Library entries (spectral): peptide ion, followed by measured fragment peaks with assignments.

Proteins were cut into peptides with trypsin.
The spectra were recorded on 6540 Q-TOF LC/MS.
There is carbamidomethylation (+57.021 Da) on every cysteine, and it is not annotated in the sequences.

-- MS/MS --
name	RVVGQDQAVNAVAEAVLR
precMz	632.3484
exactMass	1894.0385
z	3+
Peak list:
- 55.054|36
- 69.070|21
- 72.079|100 (immonium V)
- 86.092|29
- 87.098|32
- 88.039|21 (immonium D)
- 101.106|13
- 120.080|21 (b_2-NH3(2+))
- 131.079|16
- 143.117|21
- 148.074|27
- 148.085|23
- 171.150|13
- 175.116|46 (y_1)
- 185.091|28
- 185.165|29
- 186.085|31
- 230.129|21
- 254.146|19
- 254.193|17
- 256.121|16
- 257.160|22
- 258.155|22
- 270.174|20
- 271.173|26 (y_2-NH3)
- 274.119|21
- 276.129|25
- 297.125|33
- 300.146|13
- 301.110|33 (int. GQD)
- 328.191|15 (b_6(2+))
- 333.894|12
- 339.201|14
- 342.220|19
- 345.097|21
- 355.239|56 (b_3)
- 392.209|14 (b_7(2+))
- 400.211|12
- 423.697|13
- 427.724|31 (b_8(2+))
- 454.245|23
- 477.179|20
- 477.254|36 (b_9(2+))
- 541.325|40
- 547.295|15 (y_16(3+))
- 560.278|23
- 569.800|14 (b_11(2+))
- 578.294|18
- 610.784|23
- 655.337|15 (b_6)
- 658.381|86 (y_6)
- 661.390|15
- 757.448|45 (y_7)
- 783.395|29 (b_7)
- 783.431|17
- 784.423|22
- 826.441|20 (a_8)
- 828.484|29 (y_8)
- 854.446|26 (b_8)
- 855.437|29
- 863.352|14
- 943.829|12
- 945.517|13
- 1188.529|16
Reliability: 99%